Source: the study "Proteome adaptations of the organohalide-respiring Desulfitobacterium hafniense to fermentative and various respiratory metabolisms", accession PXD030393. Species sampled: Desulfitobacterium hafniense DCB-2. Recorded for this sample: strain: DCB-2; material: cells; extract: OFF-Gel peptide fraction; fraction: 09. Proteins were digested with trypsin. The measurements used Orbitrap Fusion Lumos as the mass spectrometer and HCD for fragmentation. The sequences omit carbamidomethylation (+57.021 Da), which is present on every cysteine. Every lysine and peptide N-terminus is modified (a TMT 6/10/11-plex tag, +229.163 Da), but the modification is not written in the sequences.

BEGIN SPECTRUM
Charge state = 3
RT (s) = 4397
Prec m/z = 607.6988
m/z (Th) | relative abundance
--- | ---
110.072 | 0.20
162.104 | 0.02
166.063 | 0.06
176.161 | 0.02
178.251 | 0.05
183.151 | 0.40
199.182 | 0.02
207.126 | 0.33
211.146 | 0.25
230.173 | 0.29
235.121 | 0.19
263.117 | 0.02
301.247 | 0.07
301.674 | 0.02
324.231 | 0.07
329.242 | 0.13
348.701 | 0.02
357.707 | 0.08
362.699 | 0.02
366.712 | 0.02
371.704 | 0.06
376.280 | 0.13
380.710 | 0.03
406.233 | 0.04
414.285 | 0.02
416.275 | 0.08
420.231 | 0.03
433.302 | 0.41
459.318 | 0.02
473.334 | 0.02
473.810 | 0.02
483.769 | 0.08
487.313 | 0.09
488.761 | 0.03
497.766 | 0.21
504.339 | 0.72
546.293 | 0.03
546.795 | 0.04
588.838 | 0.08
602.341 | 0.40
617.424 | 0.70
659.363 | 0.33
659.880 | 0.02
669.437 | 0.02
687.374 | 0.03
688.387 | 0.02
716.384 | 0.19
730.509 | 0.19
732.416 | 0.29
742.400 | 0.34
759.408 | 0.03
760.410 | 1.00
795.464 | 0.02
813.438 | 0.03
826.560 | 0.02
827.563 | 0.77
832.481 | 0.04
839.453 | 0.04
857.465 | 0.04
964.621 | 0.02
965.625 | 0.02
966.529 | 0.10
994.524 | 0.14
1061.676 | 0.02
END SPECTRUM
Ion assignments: 376.280 is y1; 433.302 is y2; 504.339 is y3; 617.424 is y4; 730.509 is y5; 827.563 is y6; 414.285 is y6 2+; 964.621 is y7; 1061.676 is y8; 329.242 is b1; 416.275 is b2; 487.313 is b3; 602.341 is b4; 659.363 is b5; 760.410 is b6; 857.465 is b7; 994.524 is b8; 497.766 is b8 2+; 546.293 is b9 2+; 742.400 is b6-H2O; 839.453 is b7-H2O; 488.761 is b8-H2O 2+; 301.247 is a1; 459.318 is a3; 732.416 is a6; 966.529 is a8; 183.151 is internal PI-CO; 207.126 is internal PH-CO; 211.146 is internal PI; 235.121 is internal PH; 324.231 is internal PII; 110.072 is H immonium; 230.173 is cleaved tag; 546.795 is b9 2+ isotope
Likeliest peptide: VSADGTPHPIIAGK
Match probability: 99%
Other candidates: none found
Modifications: only the fixed ones
Molecular formula: C76[13C]8H139N19[15N]2O23
Error: +10.1 ppm
Explained intensity: 87%
Backbone bonds with an ion: 13 of 13
Source protein: Pyridoxamine 5'-phosphate oxidase-related FMN-binding (Dhaf_0013, B8FXX7)
Residues: 22-35
Taxon: Desulfitobacterium hafniense
Observed mass: 1820.075 Da
Specificity: one end was not made by the enzyme